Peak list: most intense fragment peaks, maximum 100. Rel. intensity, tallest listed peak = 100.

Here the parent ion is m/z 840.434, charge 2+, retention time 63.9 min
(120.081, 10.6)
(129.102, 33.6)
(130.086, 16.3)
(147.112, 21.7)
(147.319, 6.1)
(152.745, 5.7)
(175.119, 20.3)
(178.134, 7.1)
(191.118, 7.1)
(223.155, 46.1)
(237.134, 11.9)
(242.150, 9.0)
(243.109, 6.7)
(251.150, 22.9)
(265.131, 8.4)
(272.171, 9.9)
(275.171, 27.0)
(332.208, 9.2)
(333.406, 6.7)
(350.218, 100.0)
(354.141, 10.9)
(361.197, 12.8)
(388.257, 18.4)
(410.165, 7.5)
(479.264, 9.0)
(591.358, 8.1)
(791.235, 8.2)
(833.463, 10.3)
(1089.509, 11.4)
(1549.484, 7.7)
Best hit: IVHIQGGQC[Carbamidomethyl]GNQIGAK (90%)
Modified residues: carbamidomethylation on C9 | Theoretical neutral mass: 1678.8573 Da | Explained intensity: 72% | Bond coverage: 6 of 15 | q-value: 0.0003 | Protein's organism: Chlamydomonas reinhardtii | Cleavage: one end was not made by the enzyme
Assignments:
y1-H2O 129.102
y1-NH3 130.086
y1 147.112
int(HI-CO) 223.155
int(VH) 237.134
int(IQ) 242.150
int(NQ) 243.109
int(HI) 251.150
y3 275.171
b3-H2O 332.208
b3 350.218
y4 388.257
b5 591.358
b8 833.463
y11 1089.509

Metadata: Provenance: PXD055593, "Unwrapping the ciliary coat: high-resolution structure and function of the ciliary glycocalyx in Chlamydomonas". Material from Chlamydomonas reinhardtii was analysed. Isolated cilia lysed in Tris/SDS buffer with sonication, 60 µg protein digested with trypsin and desalted; nano-LC on a 50 cm C18 column, Q Exactive HF, in-source collision-induced dissociation MS/MS for N-glycopeptide identification. Protein digestion was performed with trypsin. The measurements used Q Exactive HF as the mass spectrometer and HCD for fragmentation.